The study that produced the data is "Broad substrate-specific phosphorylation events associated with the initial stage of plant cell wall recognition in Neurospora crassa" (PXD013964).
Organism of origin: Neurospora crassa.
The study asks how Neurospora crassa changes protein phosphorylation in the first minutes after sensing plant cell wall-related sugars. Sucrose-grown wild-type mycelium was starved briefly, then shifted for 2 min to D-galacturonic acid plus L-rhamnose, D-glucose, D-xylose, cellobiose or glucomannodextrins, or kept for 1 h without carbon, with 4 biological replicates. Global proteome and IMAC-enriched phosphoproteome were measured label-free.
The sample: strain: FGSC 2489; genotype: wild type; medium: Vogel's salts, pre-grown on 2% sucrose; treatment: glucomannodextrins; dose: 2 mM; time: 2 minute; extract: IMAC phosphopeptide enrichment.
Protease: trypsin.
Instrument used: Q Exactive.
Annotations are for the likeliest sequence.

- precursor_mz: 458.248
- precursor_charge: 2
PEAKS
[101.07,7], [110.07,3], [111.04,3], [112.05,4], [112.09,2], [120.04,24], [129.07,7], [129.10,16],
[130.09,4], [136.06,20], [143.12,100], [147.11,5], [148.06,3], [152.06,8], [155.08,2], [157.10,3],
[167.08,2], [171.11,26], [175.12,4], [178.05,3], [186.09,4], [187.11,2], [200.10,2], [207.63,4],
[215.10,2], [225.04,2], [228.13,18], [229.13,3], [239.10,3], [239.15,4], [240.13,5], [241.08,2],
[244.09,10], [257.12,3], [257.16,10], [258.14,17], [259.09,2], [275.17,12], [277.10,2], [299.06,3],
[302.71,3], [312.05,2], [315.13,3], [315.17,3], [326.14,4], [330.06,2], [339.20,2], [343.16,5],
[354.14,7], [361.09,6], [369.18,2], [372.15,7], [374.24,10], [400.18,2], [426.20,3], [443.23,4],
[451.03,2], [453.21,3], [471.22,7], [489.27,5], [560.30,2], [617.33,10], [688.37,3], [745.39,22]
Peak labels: [(147.11, "y1+"), (275.17, "y2+"), (374.24, "y3+"), (489.27, "y4+"), (560.30, "y5+"), (617.33, "y6+"), (688.37, "y7+"), (745.39, "y8+"), (171.11, "b2+"), (228.13, "b3+"), (129.10, "y1-H2O+"), (130.09, "y1-NH3+"), (257.16, "y2-H2O+"), (258.14, "y2-NH3+"), (143.12, "a2+"), (129.07, "GA internal"), (157.10, "VG internal"), (186.09, "GAG internal"), (187.11, "DV-CO internal"), (200.10, "AGA internal"), (215.10, "DV internal"), (244.09, "GAD internal"), (257.12, "GAGA internal"), (315.13, "AGAD internal"), (343.16, "DVQ internal"), (101.07, "immonium Q")]
Peptide call: AVGAGADVQK
Certainty: 0.99
Monoisotopic mass: 914.4821 Da; Bond coverage: 8 of 9; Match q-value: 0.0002; Protein: 60S ribosomal protein L4-A (NCU03757, Q1K7B7); Protein positions: 173-182; Species: Neurospora crassa